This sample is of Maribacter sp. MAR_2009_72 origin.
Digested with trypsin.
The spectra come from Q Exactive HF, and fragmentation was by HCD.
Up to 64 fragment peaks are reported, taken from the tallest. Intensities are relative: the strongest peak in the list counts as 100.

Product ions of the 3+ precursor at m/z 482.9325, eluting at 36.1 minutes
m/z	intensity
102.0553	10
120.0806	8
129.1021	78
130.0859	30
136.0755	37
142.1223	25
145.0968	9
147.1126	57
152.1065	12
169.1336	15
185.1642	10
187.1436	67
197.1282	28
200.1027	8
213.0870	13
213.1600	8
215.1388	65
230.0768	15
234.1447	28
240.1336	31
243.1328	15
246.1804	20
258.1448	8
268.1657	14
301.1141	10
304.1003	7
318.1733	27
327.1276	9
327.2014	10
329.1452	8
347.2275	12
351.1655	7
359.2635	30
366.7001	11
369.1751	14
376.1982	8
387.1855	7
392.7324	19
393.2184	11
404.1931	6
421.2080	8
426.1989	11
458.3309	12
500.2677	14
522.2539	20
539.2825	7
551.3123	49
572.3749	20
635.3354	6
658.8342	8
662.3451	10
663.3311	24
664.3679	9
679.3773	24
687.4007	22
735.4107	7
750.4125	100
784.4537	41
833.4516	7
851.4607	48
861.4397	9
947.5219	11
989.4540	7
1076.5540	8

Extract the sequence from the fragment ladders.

In neutral form, the 3+ precursor at m/z 482.9325 has a mass of 1445.776 Da.

y series, reading in from the C-terminus, initial value water plus a proton (19.018):
y1 147.1126: +128.0948 = K
y2 246.1804: +99.0678 = V
y3 359.2635: +113.0831 = L/I
y4 458.3309: +99.0674 = V
y5 572.3749: +114.0440 = N
y6 687.4007: +115.0258 = D
y7 784.4537: +97.0530 = P
y8 947.5219: +163.0682 = Y
y9 1076.5540: +129.0321 = E
Remainder from the last y ion to MH+: 370.23 = residues left unassigned

b series from the N-terminal end, starting value H+ (1.007):
b2 243.1328: +242.1255 = a gap consistent with E + L/I, or K + N
b4 500.2677: +257.1349 = a gap consistent with A + W, or E + K, or R + T
b5 663.3311: +163.0634 = Y
b? 989.4540: +326.1229 = maybe Y + Y

Across the two ladders, b 243.1328 to the complement of y 1076.5540: 128.10 = K

So far the sequence reads (242.1255 Da)KEYPDNVLVK, with masses in place of the unread parts. L = Leu or Ile.

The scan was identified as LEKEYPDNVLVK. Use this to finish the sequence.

LE weighs 242.127, for the gap of 242.1255.
Whole peptide: calculated 1445.777 Da, measured 1445.776.

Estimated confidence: 99%
Ions assigned: 147.1126 is y1; 246.1804 is y2; 359.2635 is y3; 458.3309 is y4; 572.3749 is y5; 687.4007 is y6; 784.4537 is y7; 392.7324 is y7++; 947.5219 is y8; 1076.5540 is y9; 243.1328 is b2; 500.2677 is b4; 663.3311 is b5; 989.4540 is b8; 129.1021 is y1-H2O; 130.0859 is y1-NH3; 658.8342 is y11-NH3++; 215.1388 is a2; 635.3354 is a5; 327.1276 is internal PDN; 327.2014 is internal NVL; 329.1452 is internal DNV; 369.1751 is internal EKE-H2O; 387.1855 is internal EKE; 421.2080 is internal KEY; 426.1989 is internal PDNV; 539.2825 is internal PDNVL; 102.0553 is Imm-E; 136.0755 is Imm-Y